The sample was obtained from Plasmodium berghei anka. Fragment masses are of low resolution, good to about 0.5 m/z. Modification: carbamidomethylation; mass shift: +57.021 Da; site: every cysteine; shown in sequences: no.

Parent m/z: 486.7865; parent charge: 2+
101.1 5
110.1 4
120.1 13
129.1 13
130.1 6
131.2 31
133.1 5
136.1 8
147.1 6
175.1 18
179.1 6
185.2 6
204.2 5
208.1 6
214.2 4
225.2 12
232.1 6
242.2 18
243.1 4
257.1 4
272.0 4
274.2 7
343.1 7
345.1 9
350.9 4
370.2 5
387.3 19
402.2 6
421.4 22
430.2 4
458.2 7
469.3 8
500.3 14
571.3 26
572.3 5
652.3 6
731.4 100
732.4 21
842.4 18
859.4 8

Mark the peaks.
175.1 (y1) | 214.2 (a2) | 225.2 (b2-NH3) | 242.2 (b2) | 257.1 (y2-NH3) | 274.2 (y2) | 370.2 (y3-NH3) | 387.3 (y3) | 402.2 (b3) | 430.2 (y7²⁺) | 500.3 (y4) | 571.3 (y5) | 572.3 (y5 M+1) | 731.4 (y6) | 732.4 (y6 M+1) | 842.4 (y7-NH3) | 859.4 (y7)

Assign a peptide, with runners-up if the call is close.
LQCAILVR, 0.99

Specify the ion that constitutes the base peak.
mz=731.4; ion=y6; description=the last 6 residues (CAILVR), charge 1+

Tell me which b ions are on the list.
b2 and b3.